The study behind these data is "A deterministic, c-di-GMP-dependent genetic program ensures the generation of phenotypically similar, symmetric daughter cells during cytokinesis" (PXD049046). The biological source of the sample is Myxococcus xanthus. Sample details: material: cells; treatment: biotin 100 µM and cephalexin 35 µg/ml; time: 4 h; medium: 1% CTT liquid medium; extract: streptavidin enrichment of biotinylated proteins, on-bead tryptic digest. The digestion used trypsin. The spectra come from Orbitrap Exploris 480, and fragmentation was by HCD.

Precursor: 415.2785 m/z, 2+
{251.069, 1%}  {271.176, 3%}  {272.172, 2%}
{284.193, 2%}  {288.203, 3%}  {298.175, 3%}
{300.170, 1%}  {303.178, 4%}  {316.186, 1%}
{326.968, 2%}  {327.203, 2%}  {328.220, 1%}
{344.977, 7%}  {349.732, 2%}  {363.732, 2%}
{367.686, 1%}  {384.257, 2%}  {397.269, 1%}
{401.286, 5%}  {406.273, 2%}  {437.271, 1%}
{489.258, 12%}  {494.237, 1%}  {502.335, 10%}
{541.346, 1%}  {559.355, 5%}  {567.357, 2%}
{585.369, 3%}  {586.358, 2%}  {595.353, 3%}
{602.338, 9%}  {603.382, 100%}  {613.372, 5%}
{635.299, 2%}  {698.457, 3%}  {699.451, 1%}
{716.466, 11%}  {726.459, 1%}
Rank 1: LITTLLR [99%]
PTMs: none; Theoretical neutral mass: 828.5433 Da; Mass error: -1.0 ppm; Intensity explained: 69%; Measured neutral mass: 828.542 Da; Order not fixed by the main ion series: L6-R7
Peak labels: {"603.382": "y5", "716.466": "y6", "502.335": "y4", "401.286": "y3", "271.176": "y2-NH3", "288.203": "y2", "698.457": "y6-H2O", "585.369": "y5-H2O", "298.175": "internal ITT-H2O", "406.273": "precursor-H2O 2+", "586.358": "y5-NH3", "349.732": "y6-H2O 2+", "384.257": "y3-NH3", "316.186": "internal ITT", "328.220": "b3"}